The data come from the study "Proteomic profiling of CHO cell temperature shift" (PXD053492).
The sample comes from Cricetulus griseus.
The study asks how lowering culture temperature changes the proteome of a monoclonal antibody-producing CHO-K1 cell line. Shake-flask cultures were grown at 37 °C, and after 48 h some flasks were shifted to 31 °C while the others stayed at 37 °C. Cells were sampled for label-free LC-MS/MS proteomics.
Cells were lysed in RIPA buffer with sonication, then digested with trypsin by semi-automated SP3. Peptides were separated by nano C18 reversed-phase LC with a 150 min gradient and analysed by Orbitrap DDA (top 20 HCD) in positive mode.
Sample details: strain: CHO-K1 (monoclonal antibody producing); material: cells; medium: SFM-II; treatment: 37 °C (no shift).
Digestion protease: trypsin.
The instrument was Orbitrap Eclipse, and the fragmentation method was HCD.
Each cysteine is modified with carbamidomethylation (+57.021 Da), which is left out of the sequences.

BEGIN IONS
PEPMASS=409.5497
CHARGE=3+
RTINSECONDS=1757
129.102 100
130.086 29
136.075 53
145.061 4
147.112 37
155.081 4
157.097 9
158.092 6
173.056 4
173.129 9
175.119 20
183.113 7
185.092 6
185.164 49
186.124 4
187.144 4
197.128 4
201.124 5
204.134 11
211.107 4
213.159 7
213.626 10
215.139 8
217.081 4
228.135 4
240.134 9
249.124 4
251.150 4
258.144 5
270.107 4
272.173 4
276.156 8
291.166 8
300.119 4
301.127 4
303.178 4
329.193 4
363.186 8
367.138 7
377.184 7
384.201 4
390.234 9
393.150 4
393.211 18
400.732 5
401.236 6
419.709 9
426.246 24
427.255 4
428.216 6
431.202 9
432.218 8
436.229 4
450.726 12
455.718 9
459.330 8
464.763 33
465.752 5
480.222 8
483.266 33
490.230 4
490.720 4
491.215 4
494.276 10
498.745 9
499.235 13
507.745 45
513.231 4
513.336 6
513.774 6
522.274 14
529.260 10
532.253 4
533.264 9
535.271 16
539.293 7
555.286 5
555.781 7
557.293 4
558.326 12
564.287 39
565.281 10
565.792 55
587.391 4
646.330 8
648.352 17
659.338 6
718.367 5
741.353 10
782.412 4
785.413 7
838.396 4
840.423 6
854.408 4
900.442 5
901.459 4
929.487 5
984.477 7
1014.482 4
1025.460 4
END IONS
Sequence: VINDHLTASEK, probability 0.99
PTMs: none | Elemental formula: C52H87N15O19 | Theoretical neutral mass: 1225.6303 Da | Precursor mass error: -2.4 ppm | Share of listed intensity explained: 41% | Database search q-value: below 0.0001 | Protein's organism: Cricetulus griseus
Fragment assignments: [(147.112, "y1"), (276.156, "y2"), (363.186, "y3"), (535.271, "y5"), (648.352, "y6"), (785.413, "y7"), (393.211, "y7²⁺"), (900.442, "y8"), (450.726, "y8²⁺"), (1014.482, "y9"), (507.745, "y9²⁺"), (564.287, "y10²⁺"), (213.159, "b2"), (129.102, "y1-H2O"), (130.086, "y1-NH3"), (258.144, "y2-H2O"), (384.201, "y7-H2O²⁺"), (498.745, "y9-H2O²⁺"), (499.235, "y9-NH3²⁺"), (555.286, "y10-H2O²⁺"), (532.253, "b10-NH3²⁺"), (185.164, "a2"), (367.138, "NDH internal"), (480.222, "INDH internal")]